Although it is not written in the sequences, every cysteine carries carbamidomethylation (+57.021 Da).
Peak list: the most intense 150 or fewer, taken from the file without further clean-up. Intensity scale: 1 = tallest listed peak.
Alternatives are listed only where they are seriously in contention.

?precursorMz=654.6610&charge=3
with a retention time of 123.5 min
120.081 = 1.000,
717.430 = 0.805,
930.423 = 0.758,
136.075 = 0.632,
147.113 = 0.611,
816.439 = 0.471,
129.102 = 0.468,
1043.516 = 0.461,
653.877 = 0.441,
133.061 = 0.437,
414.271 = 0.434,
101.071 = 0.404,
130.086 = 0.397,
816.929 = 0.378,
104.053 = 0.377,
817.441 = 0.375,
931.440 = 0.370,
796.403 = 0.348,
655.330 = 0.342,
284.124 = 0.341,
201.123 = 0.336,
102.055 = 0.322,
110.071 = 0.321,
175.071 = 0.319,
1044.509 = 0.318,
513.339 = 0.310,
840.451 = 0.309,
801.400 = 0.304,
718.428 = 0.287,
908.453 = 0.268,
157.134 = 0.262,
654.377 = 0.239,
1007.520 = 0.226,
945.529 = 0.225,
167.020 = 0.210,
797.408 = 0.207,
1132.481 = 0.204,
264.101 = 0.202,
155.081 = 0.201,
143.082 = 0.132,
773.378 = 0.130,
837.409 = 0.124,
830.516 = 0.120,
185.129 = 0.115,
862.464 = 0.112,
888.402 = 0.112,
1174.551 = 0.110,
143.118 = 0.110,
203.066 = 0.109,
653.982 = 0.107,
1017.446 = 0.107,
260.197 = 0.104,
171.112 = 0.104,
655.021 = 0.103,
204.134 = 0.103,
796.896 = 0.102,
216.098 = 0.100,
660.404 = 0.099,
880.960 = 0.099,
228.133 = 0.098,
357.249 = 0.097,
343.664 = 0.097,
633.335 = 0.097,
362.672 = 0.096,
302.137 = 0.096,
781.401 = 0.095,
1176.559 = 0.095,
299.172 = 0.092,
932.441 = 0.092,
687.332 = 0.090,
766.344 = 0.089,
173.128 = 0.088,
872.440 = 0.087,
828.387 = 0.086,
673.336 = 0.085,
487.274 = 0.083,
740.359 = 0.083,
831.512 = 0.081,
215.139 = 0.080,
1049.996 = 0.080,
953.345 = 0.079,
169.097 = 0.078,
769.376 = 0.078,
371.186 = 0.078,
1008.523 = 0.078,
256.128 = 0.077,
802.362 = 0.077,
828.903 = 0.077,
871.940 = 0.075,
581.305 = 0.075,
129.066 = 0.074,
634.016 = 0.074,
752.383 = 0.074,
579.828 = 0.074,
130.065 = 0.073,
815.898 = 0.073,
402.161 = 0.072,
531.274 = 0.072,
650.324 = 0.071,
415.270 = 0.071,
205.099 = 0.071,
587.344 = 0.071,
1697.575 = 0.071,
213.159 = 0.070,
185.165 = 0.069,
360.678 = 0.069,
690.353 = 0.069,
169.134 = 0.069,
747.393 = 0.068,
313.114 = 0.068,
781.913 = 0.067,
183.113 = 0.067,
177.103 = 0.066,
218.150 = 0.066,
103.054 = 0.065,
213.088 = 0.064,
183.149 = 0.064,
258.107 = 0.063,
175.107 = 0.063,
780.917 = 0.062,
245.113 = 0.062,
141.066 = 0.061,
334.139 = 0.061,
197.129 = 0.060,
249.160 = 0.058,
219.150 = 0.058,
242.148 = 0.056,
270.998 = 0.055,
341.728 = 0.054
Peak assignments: 147.113 y1, 260.197 y2, 357.249 y3, 414.271 y4, 513.339 y5, 660.404 y6, 717.430 y7, 830.516 y8, 945.529 y9, 780.917 y14^2, 816.439 y15^2, 203.066 b2, 402.161 b4, 343.664 b6^2, 888.402 b8, 1017.446 b9, 1132.481 b10, 908.453 b17^2, 129.102 y1-18, 130.086 y1-17, 871.940 y16-17^2, 313.114 b3-18, 766.344 b14-17^2, 175.071 a2, 101.071 imm. Q, 102.055 imm. E, 104.053 imm. M, 120.081 imm. F, 718.428 y7 iso1, 831.512 y8 iso1, 872.440 y16-17^2 iso1
Match: DSQAQRMAEN(deam)LGFVGPLK (99%)
PTMs: deamidation on N10; Theoretical neutral mass: 1960.9677 Da; Mass error: -3.3 ppm; Intensity explained: 37%; Protein: Succinate--CoA ligase [GDP-forming] subunit beta, mitochondrial (SUCLG2, Q96I99); Residues: 201-218; Precursor neutral mass: 1960.961 Da

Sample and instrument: Sample source (organism): Homo sapiens. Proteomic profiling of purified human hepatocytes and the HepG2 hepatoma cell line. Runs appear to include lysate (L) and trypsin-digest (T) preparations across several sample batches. The sample: method: Q Exactive, LC-MS/MS. For digestion, trypsin was used. Fragmentation by HCD.